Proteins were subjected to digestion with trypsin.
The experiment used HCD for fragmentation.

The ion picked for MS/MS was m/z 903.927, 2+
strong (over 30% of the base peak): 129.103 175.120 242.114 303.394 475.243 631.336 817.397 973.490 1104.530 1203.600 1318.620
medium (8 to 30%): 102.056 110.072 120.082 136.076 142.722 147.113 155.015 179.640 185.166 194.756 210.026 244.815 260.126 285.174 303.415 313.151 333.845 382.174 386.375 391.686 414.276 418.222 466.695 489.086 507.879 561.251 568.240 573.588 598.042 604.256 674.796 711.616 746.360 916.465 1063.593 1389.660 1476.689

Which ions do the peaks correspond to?
175.120 -> y1, 418.222 -> y3, 475.243 -> y4, 631.336 -> y6, 746.360 -> y7, 817.397 -> y8, 916.465 -> y9, 973.490 -> y10, 1104.530 -> y11, 1203.600 -> y12, 1318.620 -> y13, 1389.660 -> y14, 1476.689 -> y15, 260.126 -> b3, 604.256 -> b7, 242.114 -> b3-H2O, 313.151 -> b4-H2O

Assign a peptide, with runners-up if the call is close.
ASTASADVMGVADGVGGWR (confidence 99%)

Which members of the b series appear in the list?
b3 and b7.

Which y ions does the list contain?
y1, y3, y4, y6, y7, y8, y9, y10, y11, y12, y13, y14 and y15.

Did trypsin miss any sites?
Zero missed sites.

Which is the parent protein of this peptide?
Protein phosphatase (Dmel\CG12091, Q9W0E2), residues 85 to 103.